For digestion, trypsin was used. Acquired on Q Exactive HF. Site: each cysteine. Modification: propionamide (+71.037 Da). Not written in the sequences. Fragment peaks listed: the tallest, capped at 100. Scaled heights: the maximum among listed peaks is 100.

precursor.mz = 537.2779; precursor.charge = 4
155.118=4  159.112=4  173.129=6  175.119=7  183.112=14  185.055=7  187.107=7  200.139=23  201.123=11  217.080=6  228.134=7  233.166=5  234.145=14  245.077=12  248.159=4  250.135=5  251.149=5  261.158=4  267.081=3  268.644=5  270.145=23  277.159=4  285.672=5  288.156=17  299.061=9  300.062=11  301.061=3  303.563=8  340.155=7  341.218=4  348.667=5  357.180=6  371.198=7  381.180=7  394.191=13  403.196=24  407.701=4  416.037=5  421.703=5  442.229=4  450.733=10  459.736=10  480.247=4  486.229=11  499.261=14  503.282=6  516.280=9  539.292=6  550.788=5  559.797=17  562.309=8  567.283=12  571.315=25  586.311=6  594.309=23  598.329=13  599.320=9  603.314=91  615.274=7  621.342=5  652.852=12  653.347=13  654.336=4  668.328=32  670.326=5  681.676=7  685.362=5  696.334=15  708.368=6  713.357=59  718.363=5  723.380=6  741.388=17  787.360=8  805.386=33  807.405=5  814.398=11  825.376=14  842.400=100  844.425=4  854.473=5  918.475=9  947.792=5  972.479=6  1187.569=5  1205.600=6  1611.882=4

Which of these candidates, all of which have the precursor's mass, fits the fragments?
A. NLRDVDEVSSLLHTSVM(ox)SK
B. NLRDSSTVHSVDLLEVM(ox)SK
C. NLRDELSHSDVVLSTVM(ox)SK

A - NLRDVDEVSSLLHTSVM(ox)SK. Series b and y, matched ions: 21 for A, 6 for B and 9 for C.

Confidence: confident, 99%
Peaks accounted for: 234.15 = y2+, 381.18 = y3+, 480.25 = y4+, 567.28 = y5+, 668.33 = y6+, 805.39 = y7+, 403.20 = y7++, 918.48 = y8+, 459.74 = y8++, 516.28 = y9++, 559.80 = y10++, 603.31 = y11++, 652.85 = y12++, 228.13 = b2+, 499.26 = b4+, 250.14 = b4++, 598.33 = b5+, 713.36 = b6+, 357.18 = b6++, 842.40 = b7+, 421.70 = b7++, 503.28 = y5-CH4SO+, 741.39 = y7-CH4SO+, 371.20 = y7-CH4SO++, 394.19 = y7-H2O++, 854.47 = y8-CH4SO+, 450.73 = y8-H2O++, 550.79 = y10-H2O++, 571.32 = y11-CH4SO++, 594.31 = y11-H2O++, 708.37 = y13-H2O++, 696.33 = b6-NH3+, 348.67 = b6-NH3++, 825.38 = b7-NH3+, 200.14 = a2+, 685.36 = a6+, 159.11 = int(VS-CO), 173.13 = int(SL-CO), 183.11 = int(SL-H2O), 187.11 = int(VS), 201.12 = int(SL), 217.08 = int(DE-CO), 245.08 = int(DE), 251.15 = int(LH), 270.15 = int(SSL-H2O), 288.16 = int(SSL), 486.23 = int(RDVD)